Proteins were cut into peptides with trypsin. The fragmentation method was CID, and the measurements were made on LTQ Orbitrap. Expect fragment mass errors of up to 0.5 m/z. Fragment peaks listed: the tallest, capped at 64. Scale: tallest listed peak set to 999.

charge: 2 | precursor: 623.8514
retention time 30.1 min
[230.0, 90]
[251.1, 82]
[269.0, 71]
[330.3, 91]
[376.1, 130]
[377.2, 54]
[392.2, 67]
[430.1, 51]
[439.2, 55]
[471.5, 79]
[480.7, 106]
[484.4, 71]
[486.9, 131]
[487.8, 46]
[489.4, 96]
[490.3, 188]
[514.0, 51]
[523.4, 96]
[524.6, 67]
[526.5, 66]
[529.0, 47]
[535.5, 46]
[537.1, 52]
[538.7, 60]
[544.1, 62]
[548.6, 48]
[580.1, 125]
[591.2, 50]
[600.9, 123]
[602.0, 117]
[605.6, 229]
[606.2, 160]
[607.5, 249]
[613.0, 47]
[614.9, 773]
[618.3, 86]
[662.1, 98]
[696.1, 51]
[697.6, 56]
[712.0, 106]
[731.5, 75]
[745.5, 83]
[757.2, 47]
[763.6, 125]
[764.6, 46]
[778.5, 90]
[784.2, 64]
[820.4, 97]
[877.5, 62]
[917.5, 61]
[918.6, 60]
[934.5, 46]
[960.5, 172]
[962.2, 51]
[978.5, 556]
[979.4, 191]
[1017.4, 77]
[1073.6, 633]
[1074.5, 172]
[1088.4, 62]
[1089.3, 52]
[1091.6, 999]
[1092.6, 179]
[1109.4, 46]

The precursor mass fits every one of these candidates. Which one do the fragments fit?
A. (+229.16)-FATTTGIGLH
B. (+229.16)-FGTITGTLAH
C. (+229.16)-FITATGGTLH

Answer: C

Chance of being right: 99%
Fragment assignments: 1091.6 (b9), 614.9 (p-H2O 2+), 1073.6 (b9-H2O), 978.5 (b8), 979.4 (b8 M+1), 490.3 (b2), 1092.6 (b9 M+1), 960.5 (b8-H2O), 1074.5 (b9-H2O M+1), 763.6 (b5), 662.1 (b4), 820.4 (b6), 745.5 (b5-H2O), 251.1 (y2-H2O), 269.0 (y2), 484.4 (y5), 877.5 (b7), 591.2 (b3), 757.2 (y8), 764.6 (b5 M+1)